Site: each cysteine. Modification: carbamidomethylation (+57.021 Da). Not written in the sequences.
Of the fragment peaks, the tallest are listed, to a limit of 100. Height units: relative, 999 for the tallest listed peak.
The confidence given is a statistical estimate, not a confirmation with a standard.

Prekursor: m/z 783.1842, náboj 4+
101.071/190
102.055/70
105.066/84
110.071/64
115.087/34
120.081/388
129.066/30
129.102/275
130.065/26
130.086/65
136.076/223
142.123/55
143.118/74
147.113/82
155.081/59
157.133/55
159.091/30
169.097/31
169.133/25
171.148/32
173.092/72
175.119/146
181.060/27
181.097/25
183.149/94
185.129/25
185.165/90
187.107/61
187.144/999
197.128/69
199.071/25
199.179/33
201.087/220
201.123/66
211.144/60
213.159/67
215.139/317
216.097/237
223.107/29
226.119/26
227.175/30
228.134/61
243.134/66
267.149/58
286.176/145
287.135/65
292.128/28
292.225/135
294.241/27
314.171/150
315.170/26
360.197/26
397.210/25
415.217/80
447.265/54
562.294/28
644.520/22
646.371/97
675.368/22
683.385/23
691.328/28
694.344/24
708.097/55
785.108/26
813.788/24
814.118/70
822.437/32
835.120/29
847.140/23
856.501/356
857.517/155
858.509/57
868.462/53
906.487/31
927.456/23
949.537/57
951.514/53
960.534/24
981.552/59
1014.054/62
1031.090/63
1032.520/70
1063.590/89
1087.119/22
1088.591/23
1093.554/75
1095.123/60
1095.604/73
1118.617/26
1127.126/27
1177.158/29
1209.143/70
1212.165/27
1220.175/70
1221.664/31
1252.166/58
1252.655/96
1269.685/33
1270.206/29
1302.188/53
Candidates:
#1 TIAEIVSYQVELRLPQTGM[+15.9949]KPLPVFQR, probable, 90%
PTMs: oxidation on M19; Theoretical neutral mass: 3128.7056 Da; Precursor error: +0.7 ppm; Bonds covered: 8 of 26; Protein match: Nesprin-2 (SYNE2, Q8WXH0); Location: 3943-3969; Residues the ladder does not order: T1-I2, I5-V6, S7-Y8, Q9-K20, P21-L22, P23-Q26
Fragment ions: 101.07 immonium Q, 102.06 immonium E, 120.08 immonium F, 136.08 immonium Y, 175.12 y1, 187.14 a2, 197.13 b2-H2O, 215.14 b2, 286.18 b3, 287.14 int(QTG), 314.17 int(IAE), 315.17 y5-NH3(2+), 397.21 b4-H2O, 415.22 b4, 646.37 y5, 835.12 y21(3+), 856.50 y7, 1095.12 y19-CH4SO(2+), 1118.62 y19-NH3(2+), 1127.13 y19(2+), 1220.18 y21-CH4SO(2+), 1252.17 y21(2+)

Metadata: The sample was obtained from Homo sapiens. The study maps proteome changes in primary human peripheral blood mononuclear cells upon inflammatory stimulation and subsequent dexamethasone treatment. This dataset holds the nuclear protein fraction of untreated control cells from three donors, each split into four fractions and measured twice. Recorded for this sample: material: peripheral blood mononuclear cells; treatment: untreated control; extract: nuclear proteins; method: Q Exactive LC-MS/MS. Digestion was done with trypsin. Which fragmentation method? HCD.